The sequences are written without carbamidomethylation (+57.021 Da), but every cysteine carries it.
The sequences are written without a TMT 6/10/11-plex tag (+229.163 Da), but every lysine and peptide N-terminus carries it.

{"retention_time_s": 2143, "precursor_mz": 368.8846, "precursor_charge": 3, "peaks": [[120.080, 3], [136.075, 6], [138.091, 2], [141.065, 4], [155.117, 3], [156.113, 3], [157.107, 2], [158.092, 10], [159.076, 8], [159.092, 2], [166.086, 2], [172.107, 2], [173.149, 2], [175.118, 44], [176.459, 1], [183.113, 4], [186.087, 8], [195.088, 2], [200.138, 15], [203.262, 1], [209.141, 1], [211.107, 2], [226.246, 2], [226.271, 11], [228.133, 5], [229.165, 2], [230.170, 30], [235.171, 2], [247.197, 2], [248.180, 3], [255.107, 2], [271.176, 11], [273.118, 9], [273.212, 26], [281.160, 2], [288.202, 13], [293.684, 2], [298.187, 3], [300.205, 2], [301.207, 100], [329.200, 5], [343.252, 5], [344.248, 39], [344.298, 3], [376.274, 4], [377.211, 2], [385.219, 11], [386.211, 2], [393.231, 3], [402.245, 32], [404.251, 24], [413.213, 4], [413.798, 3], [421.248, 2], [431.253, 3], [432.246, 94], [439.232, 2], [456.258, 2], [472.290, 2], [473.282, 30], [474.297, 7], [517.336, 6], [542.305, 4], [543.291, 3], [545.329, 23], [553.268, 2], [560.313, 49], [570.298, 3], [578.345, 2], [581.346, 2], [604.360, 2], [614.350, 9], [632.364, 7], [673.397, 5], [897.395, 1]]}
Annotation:
mz,ion
141.065,internal-SA-H2O
157.107,y(1)-H2O
158.092,y(1)-NH3
159.076,internal-SA
175.118,y(1)
186.087,internal-AN
200.138,internal-NI-CO
228.133,internal-NI
230.170,cleaved tag
255.107,internal-SAN-H2O
271.176,y(2)-NH3
273.118,internal-SAN
273.212,a(1)
288.202,y(2)
301.207,b(1)
385.219,y(3)-NH3
402.245,y(3)
404.251,a(2)
432.246,b(2)
456.258,y(4)-NH3
473.282,y(4)
517.336,a(3)
542.305,y(5)-H2O
543.291,y(5)-NH3
545.329,b(3)
560.313,y(5)
614.350,b(4)-H2O
632.364,b(4)
673.397,y(6)
Best match: AMLSANIR
Conf.: 99%
Modifications: only the fixed ones; Mass error: -0.4 ppm; Share of listed intensity explained: 78%; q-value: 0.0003; Measured neutral mass: 1103.632 Da

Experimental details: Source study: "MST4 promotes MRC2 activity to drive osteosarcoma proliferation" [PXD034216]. Organism of origin: Homo sapiens. Sample details: strain: SaOS-2; material: osteosarcoma cells; tmt mix: MST4 overexpression and empty vector control, three replicates each. Proteolysis: trypsin. Which instrument and fragmentation? Orbitrap Fusion and HCD.